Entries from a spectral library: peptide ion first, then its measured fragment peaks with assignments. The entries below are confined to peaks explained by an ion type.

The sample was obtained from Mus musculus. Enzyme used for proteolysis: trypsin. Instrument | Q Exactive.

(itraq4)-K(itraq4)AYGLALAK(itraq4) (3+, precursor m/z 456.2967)
#1 136.0760 (16) "immonium Y"
#2 145.1080 (23) "whole tag"
#3 157.1340 (13) "LA-CO internal"
#4 185.1290 (6) "LA internal"
#5 209.1560 (10) "b1(2+)"
#6 242.1500 (4) "GLA internal"
#7 244.6750 (9) "b2(2+)"
#8 291.2150 (68) "y1"
#9 326.2070 (24) "b3(2+)"
#10 354.7180 (69) "b4(2+)"
#11 362.2520 (100) "y2"
#12 411.2600 (26) "b5(2+)"
#13 417.3050 (4) "b1"
#14 446.7790 (13) "b6(2+)"
#15 460.3490 (3) "a2"
#16 475.3360 (42) "y3"
#17 488.3430 (5) "b2"
#18 546.3740 (38) "y4"
#19 623.4130 (6) "a3"
#20 651.4080 (7) "b3"
#21 659.4570 (3) "y5"
#22 708.4290 (31) "b4"
#23 716.4800 (8) "y6"
#24 793.5190 (11) "a5"
#25 821.5130 (15) "b5"
#26 892.5510 (9) "b6"
Assignment confidence: very high

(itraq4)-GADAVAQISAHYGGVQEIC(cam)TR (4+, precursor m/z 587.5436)
#1 101.0710 (14) "immonium Q"
#2 110.0710 (74) "immonium H"
#3 136.0760 (18) "immonium Y"
#4 145.1080 (39) "whole tag"
#5 175.1190 (35) "y1"
#6 200.1030 (11) "AQ internal"
#7 273.1680 (10) "b2"
#8 276.1670 (12) "y2"
#9 296.1350 (15) "SAH internal"
#10 388.1950 (71) "b3"
#11 394.6890 (12) "y6-H2O(2+)"
#12 436.1970 (41) "y3"
#13 459.2320 (100) "b4"
#14 530.3060 (10) "a5"
#15 549.2810 (42) "y4"
#16 558.3010 (65) "b5"
#17 583.3080 (15) "b11(2+)"
#18 629.3390 (24) "b6"
#19 660.3130 (12) "y11(2+)"
#20 678.3240 (45) "y5"
#21 693.3500 (10) "b13(2+)"
#22 721.8610 (22) "b14(2+)"
#23 757.3990 (31) "b7"
#24 789.3570 (13) "y6-NH3"
#25 806.3830 (19) "y6"
#26 1019.4940 (30) "y9"
#27 1182.5570 (25) "y10"
Assignment confidence: very high

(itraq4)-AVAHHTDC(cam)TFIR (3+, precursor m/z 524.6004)
#1 110.0720 (100) "immonium H"
#2 120.0810 (7) "immonium F"
#3 145.1090 (9) "whole tag"
#4 158.0930 (4) "y1-NH3"
#5 175.1190 (26) "y1"
#6 181.1090 (4) "AH-CO internal"
#7 188.1510 (5) "a1"
#8 209.1040 (3) "AH internal"
#9 216.1460 (13) "b1"
#10 239.1140 (5) "HT internal"
#11 262.0860 (2) "C(cam)T internal"
#12 271.1770 (6) "y2-NH3"
#13 275.1250 (4) "HH internal"
#14 287.2200 (6) "a2"
#15 288.2040 (3) "y2"
#16 308.1720 (4) "VAH internal"
#17 315.2150 (27) "b2"
#18 330.6890 (4) "b5(2+)"
#19 358.2580 (7) "a3"
#20 359.1020 (3) "TDC(cam)-H2O internal"
#21 377.1130 (4) "TDC(cam) internal"
#22 381.2130 (3) "b6(2+)"
#23 386.2530 (76) "b3"
#24 391.1440 (2) "C(cam)TF-H2O internal"
#25 409.1550 (3) "C(cam)TF internal"
#26 418.2450 (4) "y3-NH3"
#27 429.7210 (5) "b7-H2O(2+)"
#28 435.2720 (4) "y3"
#29 438.7270 (7) "b7(2+)"
#30 516.2410 (12) "y8-H2O(2+)"
#31 518.5980 (7) "precursor-H2O(3+)"
#32 518.7420 (2) "b8(2+)"
#33 536.3200 (6) "y4"
#34 560.2620 (3) "b9-H2O(2+)"
#35 679.3240 (2) "y5-NH3"
#36 696.3510 (31) "y5"
#37 811.3780 (19) "y6"
#38 894.4160 (4) "y7-H2O"
#39 912.4260 (30) "y7"
#40 1031.4760 (5) "y8-H2O"
#41 1049.4850 (6) "y8"
Assignment confidence: very high

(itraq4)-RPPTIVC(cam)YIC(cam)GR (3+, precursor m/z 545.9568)
#1 133.0430 (18) "immonium C(cam)"
#2 136.0760 (31) "immonium Y"
#3 145.1080 (17) "whole tag"
#4 158.0930 (12) "y1-NH3"
#5 175.1190 (34) "y1"
#6 232.1400 (13) "y2"
#7 289.6800 (12) "b4-H2O(2+)"
#8 296.1060 (17) "C(cam)Y-CO internal"
#9 298.6850 (29) "b4(2+)"
#10 324.1010 (13) "C(cam)Y internal"
#11 355.2270 (23) "b5(2+)"
#12 375.1440 (22) "y3-NH3"
#13 392.1710 (38) "y3"
#14 404.7620 (14) "b6(2+)"
#15 437.1850 (10) "C(cam)YI internal"
#16 484.7770 (10) "b7(2+)"
#17 505.2550 (47) "y4"
#18 568.3690 (9) "a4"
#19 578.3560 (29) "b4-H2O"
#20 596.3640 (29) "b4"
#21 668.3190 (60) "y5"
#22 681.4530 (38) "a5"
#23 709.4490 (40) "b5"
#24 780.5210 (17) "a6"
#25 808.5170 (15) "b6"
#26 811.3210 (8) "y6-NH3"
#27 828.3490 (100) "y6"
#28 927.4170 (38) "y7"
Assignment confidence: very high

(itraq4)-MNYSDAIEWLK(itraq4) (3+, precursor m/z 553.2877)
#1 136.0760 (14) "immonium Y"
#2 145.1090 (21) "whole tag"
#3 159.0920 (100) "immonium W"
#4 287.1800 (5) "y3-NH3(2+)"
#5 291.2150 (64) "y1"
#6 390.1930 (7) "b2"
#7 404.2990 (40) "y2"
#8 525.2590 (8) "a3"
#9 590.3780 (20) "y3"
#10 701.4090 (8) "y4-H2O"
#11 719.4240 (15) "y4"
#12 755.3160 (61) "b5"
#13 826.3530 (40) "b6"
Assignment confidence: very high

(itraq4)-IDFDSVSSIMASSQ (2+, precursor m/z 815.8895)
#1 101.0710 (11) "immonium Q"
#2 104.0530 (16) "immonium M"
#3 120.0810 (47) "immonium F"
#4 130.0500 (38) "y1-NH3"
#5 145.1080 (50) "whole tag"
#6 147.0760 (74) "y1"
#7 201.1230 (12) "SI internal"
#8 216.0980 (18) "y2-H2O"
#9 217.0820 (26) "y2-NH3"
#10 230.1980 (14) "a1"
#11 234.1080 (63) "y2"
#12 258.1930 (30) "b1"
#13 303.1300 (12) "y3-H2O"
#14 321.1400 (11) "y3"
#15 373.2200 (37) "b2"
#16 492.2920 (13) "a3"
#17 520.2890 (22) "b3"
#18 635.3160 (100) "b4"
#19 704.3370 (65) "b5-H2O"
#20 722.3480 (88) "b5"
#21 793.4240 (12) "a6"
#22 803.4070 (55) "b6-H2O"
#23 821.4170 (35) "b6"
#24 890.4380 (42) "b7-H2O"
#25 908.4500 (27) "b7"
#26 977.4690 (71) "b8-H2O"
#27 995.4810 (16) "b8"
#28 1090.5551 (20) "b9-H2O"
Assignment confidence: very high